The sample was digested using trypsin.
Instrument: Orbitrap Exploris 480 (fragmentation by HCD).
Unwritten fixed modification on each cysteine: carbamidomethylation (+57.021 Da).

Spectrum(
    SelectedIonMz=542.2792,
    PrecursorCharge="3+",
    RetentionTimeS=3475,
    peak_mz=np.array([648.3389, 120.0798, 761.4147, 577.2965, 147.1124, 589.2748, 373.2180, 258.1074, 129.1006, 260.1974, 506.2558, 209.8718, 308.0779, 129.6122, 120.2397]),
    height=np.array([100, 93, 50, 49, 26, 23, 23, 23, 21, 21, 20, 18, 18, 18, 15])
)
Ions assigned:
y1 147.1124
y2 260.1974
y4 506.2558
y5 577.2965
y6 648.3389
y7 761.4147
b6 589.2748
a2 129.1006
internal-AAD 258.1074
immonium F 120.0798
Match: VGPFGMFQIAADMLK
Estimated probability: 99%
Other possibilities: none
Modified residues: none
Monoisotopic mass: 1623.8153 Da
Explained intensity: 82%
Backbone bonds with an ion: 7 of 14
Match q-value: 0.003
Order taken from the database: V1-M6, F7-Q8, D12-M13